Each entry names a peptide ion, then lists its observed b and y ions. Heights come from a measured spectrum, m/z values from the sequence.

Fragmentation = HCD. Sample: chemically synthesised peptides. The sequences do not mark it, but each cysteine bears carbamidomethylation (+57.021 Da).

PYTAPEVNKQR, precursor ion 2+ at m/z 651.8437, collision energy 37
175.12 90 y1
261.12 300 b2
303.18 30 y2
362.17 250 b3
431.27 30 y3
433.21 40 b4
435.74 190 y7++
471.26 40 y8++
545.32 60 y4
644.38 170 y5
773.43 80 y6
870.48 999 y7
941.52 270 y8
1042.56 480 y9
1205.63 150 y10

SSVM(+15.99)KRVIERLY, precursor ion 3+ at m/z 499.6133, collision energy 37
175.07 486 b2
182.08 108 y1
274.14 81 b3
295.17 81 y2
451.27 216 y3
474.78 270 y7++
538.83 783 y8++
612.35 999 y9++
658.38 27 b11++
661.88 702 y10++
693.39 189 y5
705.40 405 y11++
792.46 216 y6

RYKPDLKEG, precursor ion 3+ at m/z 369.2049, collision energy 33
273.16 80 b4++
320.17 749 b2
329.67 220 y6++
330.68 220 b5++
333.18 350 y3
387.22 190 b6++
446.26 140 y4
448.27 999 b3
451.27 150 b7++
561.29 240 y5
658.34 140 y6
660.35 639 b5
773.43 200 b6

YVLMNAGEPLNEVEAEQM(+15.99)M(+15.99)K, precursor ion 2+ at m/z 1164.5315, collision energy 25
263.14 130 b2
294.15 20 y2
376.22 210 b3
441.18 30 y3
507.26 30 b4
569.24 80 y4
621.31 40 b5
692.34 130 b6
698.28 110 y5
725.83 30 y12++
749.37 20 b7
769.32 160 y6
878.41 220 b8
898.36 150 y7
911.40 40 y16++
976.92 130 y17++
997.43 80 y8
1033.47 170 y18++
1088.54 30 b10
1126.48 80 y9
1240.52 140 y10
1331.63 30 b12
1430.70 20 b13
1450.66 999 y12
1579.70 80 y13
1636.72 240 y14
1707.76 100 y15
1821.80 90 y16

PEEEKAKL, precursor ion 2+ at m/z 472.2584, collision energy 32
132.10 180 y1
227.10 789 b2
260.20 480 y2
331.23 180 y3
356.15 260 b3
406.71 979 b7++
459.33 200 y4
485.19 210 b4
588.37 200 y5
613.28 190 b5
684.32 270 b6
717.41 849 y6
812.41 170 b7
846.46 999 y7

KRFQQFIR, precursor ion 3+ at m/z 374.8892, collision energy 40
175.12 999 y1
216.64 70 b3++
280.67 30 b4++
285.20 50 b2
288.20 470 y2
432.27 120 b3
435.27 430 y3
497.78 50 y7++
560.33 90 b4
563.33 110 y4
838.46 20 y6

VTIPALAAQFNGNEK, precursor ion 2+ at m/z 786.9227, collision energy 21
201.12 30 b2
314.21 10 b3
447.22 10 y4
482.30 20 b5
561.26 20 y5
595.38 30 b6
630.32 999 y12++
666.42 20 b7
686.86 150 y13++
708.33 30 y6
836.39 30 y7
907.43 60 y8
978.46 80 y9
1091.55 30 y10
1162.59 10 y11
1259.64 200 y12

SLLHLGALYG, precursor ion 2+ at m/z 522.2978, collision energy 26
201.12 20 b2
239.10 440 y2
352.19 20 y3
403.25 40 b8++
451.27 40 b4
484.78 20 b9++
564.35 70 b5
621.37 30 b6
692.41 380 b7
805.49 999 b8
843.47 50 y8

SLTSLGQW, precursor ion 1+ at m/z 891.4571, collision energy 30
201.12 999 b2
205.10 222 y1
302.17 541 b3
333.16 347 y2
389.20 347 b4
390.18 291 y3
502.29 236 b5
503.26 125 y4
559.31 180 b6
687.37 180 b7

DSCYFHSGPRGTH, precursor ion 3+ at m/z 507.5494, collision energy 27
156.08 210 y1
203.07 200 b2
312.66 60 y6++
314.15 10 y3
356.18 210 y7++
363.10 170 b3
424.71 569 y8++
498.24 799 y9++
526.16 30 b4
567.30 30 y5
579.78 999 y10++
624.32 90 y6
659.79 849 y11++
683.29 60 b12++
703.31 70 y12++
711.35 240 y7
810.29 20 b6
848.41 50 y8
995.48 20 y9

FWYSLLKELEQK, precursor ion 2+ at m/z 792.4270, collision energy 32
147.11 130 y1
275.17 150 y2
334.15 999 b2
404.21 70 y3
497.22 110 b3
500.81 20 y8++
517.30 150 y4
544.32 80 y9++
584.25 70 b4
625.85 310 y10++
646.34 230 y5
697.33 50 b5
718.89 200 y11++
774.44 360 y6
810.42 40 b6
887.52 350 y7
1000.60 190 y8
1067.56 70 b8
1087.64 500 y9
1180.64 50 b9
1250.70 659 y10
1309.68 80 b10
1436.78 20 y11
1437.74 30 b11

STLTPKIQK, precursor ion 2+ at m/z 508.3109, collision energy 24
147.11 200 y1
189.09 350 b2
275.17 60 y2
302.17 130 b3
307.21 40 y5++
357.73 120 y6++
388.26 40 y3
403.22 350 b4
414.27 480 y7++
435.26 20 b8++
464.79 180 y8++
516.35 30 y4
613.40 999 y5
714.45 569 y6
741.45 70 b7
827.53 440 y7
869.51 180 b8

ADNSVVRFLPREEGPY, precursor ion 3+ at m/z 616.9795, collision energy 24
182.08 20 y1
187.07 300 b2
279.13 200 y2
301.11 60 b3
336.16 60 y3
371.70 90 b7++
388.15 60 b4
424.20 140 y7++
445.23 120 b8++
487.21 30 b5
501.77 150 b9++
628.35 20 b11++
632.33 90 y10++
681.86 330 y11++
692.87 80 b12++
731.40 290 y12++
742.38 50 b7
757.39 100 b13++
774.91 400 y13++
785.90 999 b14++
831.93 839 y14++
834.43 10 b15++
847.39 799 y7
889.45 360 b8
960.48 20 y8
1002.54 40 b9
1107.55 10 y9

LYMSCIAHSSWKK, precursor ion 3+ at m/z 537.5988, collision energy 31
147.11 200 y1
275.21 60 y2
277.15 240 b2
461.29 20 y3
548.32 20 y4
558.78 100 y9++
602.30 400 y10++
635.35 100 y5
667.82 999 y11++
749.35 390 y12++
772.41 120 y6
843.45 170 y7
956.53 70 y8
1116.56 20 y9
1203.59 50 y10